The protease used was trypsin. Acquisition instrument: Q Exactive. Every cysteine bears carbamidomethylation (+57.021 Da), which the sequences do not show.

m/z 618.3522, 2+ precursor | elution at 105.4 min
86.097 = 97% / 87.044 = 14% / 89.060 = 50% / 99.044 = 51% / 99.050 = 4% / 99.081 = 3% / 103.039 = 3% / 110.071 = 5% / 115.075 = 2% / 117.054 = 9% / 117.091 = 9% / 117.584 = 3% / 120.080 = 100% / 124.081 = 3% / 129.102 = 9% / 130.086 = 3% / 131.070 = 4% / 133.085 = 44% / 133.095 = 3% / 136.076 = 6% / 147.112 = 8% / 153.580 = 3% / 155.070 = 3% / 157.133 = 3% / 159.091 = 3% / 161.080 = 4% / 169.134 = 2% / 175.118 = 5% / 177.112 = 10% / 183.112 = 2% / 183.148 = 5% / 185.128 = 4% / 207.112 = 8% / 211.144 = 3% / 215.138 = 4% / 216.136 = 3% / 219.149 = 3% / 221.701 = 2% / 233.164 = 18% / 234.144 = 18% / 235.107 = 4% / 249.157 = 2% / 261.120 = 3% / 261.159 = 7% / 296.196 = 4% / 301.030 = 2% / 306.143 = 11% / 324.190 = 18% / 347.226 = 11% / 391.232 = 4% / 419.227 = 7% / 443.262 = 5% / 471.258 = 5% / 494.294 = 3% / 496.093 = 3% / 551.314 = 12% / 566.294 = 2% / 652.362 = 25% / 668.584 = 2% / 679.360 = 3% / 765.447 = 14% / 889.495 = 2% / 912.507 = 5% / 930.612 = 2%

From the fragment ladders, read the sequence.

Converting the precursor at m/z 618.3522 (2+) to neutral mass gives 1234.690 Da.

Here is the y series, read from the C-terminus and starting from water plus a proton (19.018):
y1 147.112: +128.094 = K
y2 234.144: +87.032 = S
y3 347.226: +113.082 = L/I
y4 494.294: +147.068 = F
y5 551.314: +57.020 = G
y6 652.362: +101.048 = T
y7 765.447: +113.085 = L/I
y8 912.507: +147.060 = F
Mass difference, last y ion to MH+: 323.19 = an unassigned stretch

With a proton (1.007) as the starting point, the b ladder from the N-terminus reads:
b 324.190: +323.183 = an unassigned stretch
b 471.258: +147.068 = F

Together the steps give {323.183}FLTGFLSK, with each open stretch written as its mass. I and L are not distinguished.

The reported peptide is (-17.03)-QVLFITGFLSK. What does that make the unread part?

323.183: (-17.03)-QVL, 323.185 by calculation
Peptide mass: 1234.696 Da (calculated).

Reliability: 99%
Marked peaks:
120.080	immonium F
86.097	immonium L/I
652.362	y6
324.190	b3
234.144	y2
233.164	internal LF-CO
765.447	y7
551.314	y5
347.226	y3
306.143	internal TGF
129.102	y1-H2O
147.112	y1
419.227	internal FITG
261.159	internal LF
471.258	b4
912.507	y8
443.262	a4
296.196	a3
215.138	internal IT
130.086	y1-NH3
494.294	y4
216.136	y2-H2O
183.112	a2